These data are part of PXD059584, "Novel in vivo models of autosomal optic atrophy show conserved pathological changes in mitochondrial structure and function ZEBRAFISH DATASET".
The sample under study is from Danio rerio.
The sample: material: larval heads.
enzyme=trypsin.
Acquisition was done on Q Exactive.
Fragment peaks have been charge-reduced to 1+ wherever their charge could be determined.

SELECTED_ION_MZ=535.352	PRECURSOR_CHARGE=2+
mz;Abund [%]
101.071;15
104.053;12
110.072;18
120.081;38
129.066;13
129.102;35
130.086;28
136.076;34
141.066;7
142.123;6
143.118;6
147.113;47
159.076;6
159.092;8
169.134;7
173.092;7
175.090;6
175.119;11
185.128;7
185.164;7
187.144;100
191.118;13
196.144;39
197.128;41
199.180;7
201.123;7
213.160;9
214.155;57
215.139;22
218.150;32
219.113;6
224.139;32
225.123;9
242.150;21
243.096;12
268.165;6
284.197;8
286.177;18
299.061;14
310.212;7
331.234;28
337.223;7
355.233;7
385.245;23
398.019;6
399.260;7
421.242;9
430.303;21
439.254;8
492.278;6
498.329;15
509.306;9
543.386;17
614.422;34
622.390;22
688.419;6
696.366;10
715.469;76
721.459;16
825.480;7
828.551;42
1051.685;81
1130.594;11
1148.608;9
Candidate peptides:
* QLITAIVLAK (prob. 0.99)
Molecular formula: C50H92N12O13
Intensity explained: 66%
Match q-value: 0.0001
Protein: Synapsin-1 (syn2b, A0A0R4IJU5)
Position in protein: 397-406
Organism: Danio rerio
Order not fixed by the main ion series: Q1-L2
Fragment assignments: 101.071 a1; 129.102 y1-H2O; 130.086 y1-NH3; 147.113 y1; 173.092 int TA; 185.128 int AI; 185.164 int IV-CO; 187.144 int IT-CO; 197.128 int IT-H2O; 201.123 y2-NH3; 213.160 int IV; 214.155 a2; 215.139 int IT; 218.150 y2; 224.139 b2-H2O; 225.123 b2-NH3; 242.150 b2; 268.165 int ITA-H2O; 284.197 int AIV; 286.177 int ITA; 331.234 y3; 337.223 b3-H2O; 355.233 b3; 385.245 int TAIV; 399.260 int LITA; 430.303 y4; 439.254 b4-NH3; 509.306 b5-H2O; 543.386 y5; 614.422 y6; 622.390 b6-H2O; 715.469 y7; 721.459 b7-H2O; 828.551 y8